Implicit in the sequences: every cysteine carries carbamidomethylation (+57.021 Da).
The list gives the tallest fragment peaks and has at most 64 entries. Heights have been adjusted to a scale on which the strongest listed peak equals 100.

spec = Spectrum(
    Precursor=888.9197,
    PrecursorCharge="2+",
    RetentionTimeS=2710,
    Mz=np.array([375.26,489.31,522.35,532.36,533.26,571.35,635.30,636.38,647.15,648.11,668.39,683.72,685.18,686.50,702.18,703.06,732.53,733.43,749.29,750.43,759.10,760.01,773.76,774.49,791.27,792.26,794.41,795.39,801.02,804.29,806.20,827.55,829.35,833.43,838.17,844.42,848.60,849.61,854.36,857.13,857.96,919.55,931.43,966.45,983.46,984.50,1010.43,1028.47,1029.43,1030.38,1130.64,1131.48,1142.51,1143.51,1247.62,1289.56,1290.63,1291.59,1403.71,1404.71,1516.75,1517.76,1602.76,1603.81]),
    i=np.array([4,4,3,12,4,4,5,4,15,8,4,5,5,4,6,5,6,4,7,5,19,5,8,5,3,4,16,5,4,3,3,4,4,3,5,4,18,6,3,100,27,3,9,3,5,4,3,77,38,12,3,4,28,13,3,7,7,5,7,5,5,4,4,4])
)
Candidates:
1. IM[Oxidation]INFNPHFDLEDR (prob. 99%)
Chemical formula: C79H117N21O24S
Monoisotopic mass: 1775.8301 Da
Error: -3.0 ppm
Matched intensity: 52%
Backbone bonds with an ion: 10 of 13
Protein match: Neuropilin-1 (NRP1, O14786)
Residues: 67-80
Precursor neutral mass: 1775.825 Da
Residues the ladder does not order: I1-M2, L11-D13
Fragment matches: y(4) = 532.36, y(4)+i = 533.26, b(5) = 635.30, y(5) = 647.15, y(5)+i = 648.11, b(6) = 749.29, y(12)²⁺ = 759.10, y(6) = 794.41, y(6)+i = 795.39, b(7)-NH3 = 829.35, y(7) = 931.43, b(8)-NH3 = 966.45, b(8) = 983.46, b(8)+i = 984.50, y(8)-H2O = 1010.43, y(8) = 1028.47, y(8)+i = 1029.43, b(9) = 1130.64, y(9) = 1142.51, y(9)+i = 1143.51, y(10) = 1289.56, y(10)+i = 1290.63, y(11) = 1403.71, y(11)+i = 1404.71, y(12) = 1516.75, y(12)+i = 1517.76, b(13) = 1602.76, b(13)+i = 1603.81

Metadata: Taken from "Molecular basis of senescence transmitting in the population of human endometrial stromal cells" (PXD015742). Organism of origin: Homo sapiens. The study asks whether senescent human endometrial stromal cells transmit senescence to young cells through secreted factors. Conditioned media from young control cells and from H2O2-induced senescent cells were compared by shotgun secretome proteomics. Sample conditions: strain: endometrial stromal cells from menstrual blood; material: conditioned medium (secretome); treatment: untreated (young control); medium: serum-free DMEM/F12, 16 h conditioning. Digestion was done with trypsin. The instrument was LTQ Orbitrap Velos. Low-resolution MS/MS; allow 0.5 m/z on fragment masses.